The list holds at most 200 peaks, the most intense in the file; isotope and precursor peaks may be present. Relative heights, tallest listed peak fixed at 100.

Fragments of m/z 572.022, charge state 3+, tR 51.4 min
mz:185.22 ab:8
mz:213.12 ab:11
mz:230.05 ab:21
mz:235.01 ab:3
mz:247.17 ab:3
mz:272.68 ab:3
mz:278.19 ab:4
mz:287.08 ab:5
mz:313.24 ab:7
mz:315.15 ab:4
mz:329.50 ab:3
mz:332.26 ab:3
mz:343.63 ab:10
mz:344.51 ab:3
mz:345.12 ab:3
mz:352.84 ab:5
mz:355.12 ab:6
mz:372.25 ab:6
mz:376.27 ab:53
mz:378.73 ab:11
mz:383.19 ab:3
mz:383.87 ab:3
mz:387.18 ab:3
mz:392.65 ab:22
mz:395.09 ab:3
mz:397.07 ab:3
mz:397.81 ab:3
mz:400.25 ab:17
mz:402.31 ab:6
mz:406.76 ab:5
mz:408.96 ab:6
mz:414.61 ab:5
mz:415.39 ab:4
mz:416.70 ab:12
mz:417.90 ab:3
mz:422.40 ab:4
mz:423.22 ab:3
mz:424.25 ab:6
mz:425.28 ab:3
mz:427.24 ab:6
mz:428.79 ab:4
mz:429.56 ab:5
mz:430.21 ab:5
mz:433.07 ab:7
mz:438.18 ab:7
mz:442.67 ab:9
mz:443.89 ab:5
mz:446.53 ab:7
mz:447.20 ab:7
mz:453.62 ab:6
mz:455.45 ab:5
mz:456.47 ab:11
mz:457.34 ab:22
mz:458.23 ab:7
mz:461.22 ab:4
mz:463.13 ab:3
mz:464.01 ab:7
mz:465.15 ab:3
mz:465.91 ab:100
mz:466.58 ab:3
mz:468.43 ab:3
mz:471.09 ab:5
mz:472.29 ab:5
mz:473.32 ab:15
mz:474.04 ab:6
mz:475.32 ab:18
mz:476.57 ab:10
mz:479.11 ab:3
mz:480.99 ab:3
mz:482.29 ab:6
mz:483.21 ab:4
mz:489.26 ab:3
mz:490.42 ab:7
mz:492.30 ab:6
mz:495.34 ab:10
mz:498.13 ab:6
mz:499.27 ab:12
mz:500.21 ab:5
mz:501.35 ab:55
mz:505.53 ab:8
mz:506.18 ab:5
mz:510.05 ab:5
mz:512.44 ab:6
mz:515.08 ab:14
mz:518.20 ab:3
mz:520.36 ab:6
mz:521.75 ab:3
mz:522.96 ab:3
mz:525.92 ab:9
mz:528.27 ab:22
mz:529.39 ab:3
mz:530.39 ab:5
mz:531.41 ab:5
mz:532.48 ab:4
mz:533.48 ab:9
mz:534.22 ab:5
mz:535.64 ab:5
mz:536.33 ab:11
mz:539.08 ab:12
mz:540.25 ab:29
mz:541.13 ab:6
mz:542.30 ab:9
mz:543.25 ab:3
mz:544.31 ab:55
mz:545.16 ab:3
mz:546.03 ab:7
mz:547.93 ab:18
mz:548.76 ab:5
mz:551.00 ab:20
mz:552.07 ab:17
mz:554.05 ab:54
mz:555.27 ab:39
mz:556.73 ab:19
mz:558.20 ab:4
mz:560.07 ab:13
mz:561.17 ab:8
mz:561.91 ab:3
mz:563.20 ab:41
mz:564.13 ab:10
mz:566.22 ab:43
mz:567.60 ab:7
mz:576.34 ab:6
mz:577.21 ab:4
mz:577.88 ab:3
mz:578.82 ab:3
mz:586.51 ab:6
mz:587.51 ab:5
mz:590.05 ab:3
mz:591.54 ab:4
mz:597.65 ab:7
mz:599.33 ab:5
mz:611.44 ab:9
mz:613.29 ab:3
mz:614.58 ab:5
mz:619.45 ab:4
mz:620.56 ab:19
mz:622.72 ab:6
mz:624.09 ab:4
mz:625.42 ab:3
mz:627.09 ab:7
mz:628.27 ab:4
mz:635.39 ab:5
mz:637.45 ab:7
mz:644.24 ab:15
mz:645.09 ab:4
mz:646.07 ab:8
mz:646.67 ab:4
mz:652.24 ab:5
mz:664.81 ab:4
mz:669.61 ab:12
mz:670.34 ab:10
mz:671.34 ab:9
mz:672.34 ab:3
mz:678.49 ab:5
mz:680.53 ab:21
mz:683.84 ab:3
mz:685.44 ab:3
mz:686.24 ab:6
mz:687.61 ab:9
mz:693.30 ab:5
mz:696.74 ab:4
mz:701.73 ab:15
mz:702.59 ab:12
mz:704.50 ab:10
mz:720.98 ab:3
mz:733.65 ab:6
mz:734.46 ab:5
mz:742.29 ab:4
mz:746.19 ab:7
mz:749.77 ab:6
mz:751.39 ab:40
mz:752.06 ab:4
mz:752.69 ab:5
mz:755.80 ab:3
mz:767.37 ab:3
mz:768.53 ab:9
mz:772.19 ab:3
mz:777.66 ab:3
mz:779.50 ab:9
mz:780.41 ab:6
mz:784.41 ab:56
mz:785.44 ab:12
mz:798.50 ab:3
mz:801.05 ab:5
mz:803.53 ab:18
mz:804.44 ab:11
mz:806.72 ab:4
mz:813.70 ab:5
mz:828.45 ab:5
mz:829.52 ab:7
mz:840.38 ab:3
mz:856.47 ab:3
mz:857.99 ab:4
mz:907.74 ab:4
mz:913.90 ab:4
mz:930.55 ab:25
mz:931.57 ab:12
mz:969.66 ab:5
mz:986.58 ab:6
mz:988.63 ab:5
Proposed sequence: LVVDK[+229.1629]PEQTVK[+229.1629] (confidence 99%)
Modified residues: a TMT 6/10/11-plex tag on K5 and a TMT 6/10/11-plex tag on K11
Monoisotopic mass: 1713.0442 Da
Bond coverage: 7 of 10
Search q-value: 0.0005
Organism: Homo sapiens
Precursor neutral mass: 1713.044 Da
Fragment ions: 376.27 y1, 475.32 y2, 576.34 y3, 704.50 y4, 930.55 y6, 465.91 y6²⁺, 644.24 y7²⁺, 751.39 y9²⁺, 501.35 y9³⁺, 213.12 b2, 427.24 b4, 784.41 b5, 392.65 b5²⁺, 620.56 b9²⁺, 670.34 b10²⁺, 611.44 b9-H2O²⁺, 566.22 parent-H2O³⁺, 785.44 b5 isotope, 931.57 y6 isotope

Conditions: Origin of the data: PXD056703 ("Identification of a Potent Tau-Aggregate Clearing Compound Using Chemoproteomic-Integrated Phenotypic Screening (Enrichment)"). Source organism: Homo sapiens. Chemoproteomic target identification for a tau-aggregate clearing compound: SH-SY5Y cells were treated with photoaffinity/alkyne probe compounds with or without excess competitor compound, and probe-labelled proteins were enriched and quantified by TMT multiplexing. The study aims to find the protein targets (e.g. ER thioredoxin-domain proteins) that mediate tau aggregate clearance. Conditions of this sample: strain: SH-SY5Y; material: cell lysate; extract: streptavidin enrichment of probe-labelled proteins. Protein digestion was performed with trypsin. Mass spectrometer: Orbitrap Fusion Lumos. Fragmentation method: CID. The fragment scans are low resolution (about ±0.5 m/z).